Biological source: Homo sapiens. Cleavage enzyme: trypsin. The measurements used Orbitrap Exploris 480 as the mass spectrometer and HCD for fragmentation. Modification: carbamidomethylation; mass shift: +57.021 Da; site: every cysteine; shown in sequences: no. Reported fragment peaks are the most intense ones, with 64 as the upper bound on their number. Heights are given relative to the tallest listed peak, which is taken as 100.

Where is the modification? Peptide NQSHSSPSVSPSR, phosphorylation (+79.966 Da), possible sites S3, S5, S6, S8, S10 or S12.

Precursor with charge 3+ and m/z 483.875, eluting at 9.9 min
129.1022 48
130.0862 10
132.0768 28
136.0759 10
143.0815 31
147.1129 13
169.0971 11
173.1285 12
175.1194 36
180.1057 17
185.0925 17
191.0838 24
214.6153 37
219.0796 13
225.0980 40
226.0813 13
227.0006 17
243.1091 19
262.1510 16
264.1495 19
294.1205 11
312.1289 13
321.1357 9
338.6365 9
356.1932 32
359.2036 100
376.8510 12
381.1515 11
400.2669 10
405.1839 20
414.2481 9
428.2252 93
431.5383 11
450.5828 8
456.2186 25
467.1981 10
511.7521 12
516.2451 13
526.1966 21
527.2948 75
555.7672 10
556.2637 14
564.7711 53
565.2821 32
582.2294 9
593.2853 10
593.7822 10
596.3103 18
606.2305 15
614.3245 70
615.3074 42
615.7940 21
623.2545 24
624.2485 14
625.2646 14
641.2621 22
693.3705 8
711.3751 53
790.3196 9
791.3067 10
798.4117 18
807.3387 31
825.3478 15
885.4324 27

The site is S10, and the peptide is written NQSHSSPSVS[Phospho]PSR. The ion evidence from y4 at 526.1966, y5 at 625.2646 and b8 at 825.3478 matches a modified S10 and not a modification on S8. The evidence from y3^2 at 180.1057, y2 at 262.1510 and y3 at 359.2036 fits S10 and not S12. The ions y7^2 at 405.1839, y4 at 526.1966 and b6 at 641.2621 fit S10 and not S6.

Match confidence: firm, 99%
Peak assignments:
- 175.1194: y1
- 262.1510: y2
- 359.2036: y3
- 180.1057: y3^2
- 526.1966: y4
- 625.2646: y5
- 405.1839: y7^2
- 243.1091: b2
- 467.1981: b4
- 641.2621: b6
- 321.1357: b6^2
- 825.3478: b8
- 428.2252: y4-H3PO4
- 214.6153: y4-H3PO4^2
- 527.2948: y5-H3PO4
- 264.1495: y5-H3PO4^2
- 614.3245: y6-H3PO4
- 711.3751: y7-H3PO4
- 356.1932: y7-H3PO4^2
- 798.4117: y8-H3PO4
- 885.4324: y9-H3PO4
- 511.7521: y10-H3PO4^2
- 225.0980: b2-H2O
- 226.0813: b2-NH3
- 312.1289: b3-H2O
- 623.2545: b6-H2O
- 807.3387: b8-H2O
- 185.0925: internal-SP